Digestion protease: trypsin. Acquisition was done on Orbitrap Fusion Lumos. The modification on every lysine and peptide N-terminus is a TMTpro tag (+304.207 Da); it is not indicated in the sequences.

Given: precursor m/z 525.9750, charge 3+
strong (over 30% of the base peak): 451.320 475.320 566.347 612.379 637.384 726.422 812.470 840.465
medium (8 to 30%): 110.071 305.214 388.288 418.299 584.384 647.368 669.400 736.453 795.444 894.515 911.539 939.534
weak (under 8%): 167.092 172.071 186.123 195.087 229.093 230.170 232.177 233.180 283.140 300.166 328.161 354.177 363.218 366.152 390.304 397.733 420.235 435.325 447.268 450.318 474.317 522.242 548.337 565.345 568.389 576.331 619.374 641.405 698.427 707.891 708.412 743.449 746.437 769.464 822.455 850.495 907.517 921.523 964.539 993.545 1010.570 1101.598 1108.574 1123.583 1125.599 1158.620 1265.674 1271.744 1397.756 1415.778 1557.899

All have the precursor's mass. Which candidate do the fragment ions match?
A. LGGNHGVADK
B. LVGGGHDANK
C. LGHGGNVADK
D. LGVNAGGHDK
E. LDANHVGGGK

Choice C, LGHGGNVADK. The counts of b and y ions that match are 12 for A, 4 for B, 18 for C, 8 for D and 4 for E.

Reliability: 0.99
What each peak is: 451.320 y1; 566.347 y2; 637.384 y3; 736.453 y4; 850.495 y5; 907.517 y6; 964.539 y7; 1101.598 y8; 1158.620 y9; 418.299 b1; 475.320 b2; 612.379 b3; 669.400 b4; 726.422 b5; 840.465 b6; 939.534 b7; 1010.570 b8; 1125.599 b9; 548.337 y2-H2O; 619.374 y3-H2O; 708.412 b5-H2O; 822.455 b6-H2O; 921.523 b7-H2O; 993.545 b8-NH3; 1108.574 b9-NH3; 390.304 a1; 584.384 a3; 641.405 a4; 698.427 a5; 812.470 a6; 911.539 a7; 167.092 GH-CO internal; 172.071 GN internal; 195.087 GH internal; 229.093 GGN internal; 328.161 GGNV internal; 366.152 HGGN internal; 110.071 immonium H; 305.214 tag ion